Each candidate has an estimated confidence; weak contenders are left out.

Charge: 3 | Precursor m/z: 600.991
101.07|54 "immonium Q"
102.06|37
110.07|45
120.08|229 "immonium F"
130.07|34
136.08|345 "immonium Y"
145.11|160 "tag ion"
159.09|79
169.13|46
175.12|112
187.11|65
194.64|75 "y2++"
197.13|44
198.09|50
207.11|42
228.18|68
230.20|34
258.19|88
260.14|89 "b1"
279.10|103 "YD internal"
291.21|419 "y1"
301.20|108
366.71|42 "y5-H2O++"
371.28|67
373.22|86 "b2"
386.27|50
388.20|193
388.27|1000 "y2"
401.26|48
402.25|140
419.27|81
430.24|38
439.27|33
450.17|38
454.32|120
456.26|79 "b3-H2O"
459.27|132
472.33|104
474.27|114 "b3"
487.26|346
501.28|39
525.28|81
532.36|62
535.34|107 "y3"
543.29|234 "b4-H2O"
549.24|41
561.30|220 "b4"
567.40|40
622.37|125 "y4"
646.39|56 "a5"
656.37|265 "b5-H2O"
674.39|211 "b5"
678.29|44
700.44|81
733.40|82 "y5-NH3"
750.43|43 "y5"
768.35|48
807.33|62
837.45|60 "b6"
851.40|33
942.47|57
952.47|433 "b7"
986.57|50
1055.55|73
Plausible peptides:
#1 (itraq4)-DLTSLYDVQSFPK(itraq4)	0.99
Molecular formula: C77[13C]6H129N17[15N]2O25; Explained intensity: 61%; Cleavages seen: 12 of 12; Species: Mus musculus; Residues the ladder does not order: none

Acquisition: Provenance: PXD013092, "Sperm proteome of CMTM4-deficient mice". This sample is of Mus musculus origin. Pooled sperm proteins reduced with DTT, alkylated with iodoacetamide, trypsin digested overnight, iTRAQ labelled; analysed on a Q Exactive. The sample: material: sperm; itraq mix: Cmtm4 knockout and wild type. Digest: trypsin. Instrument for these spectra: Q Exactive.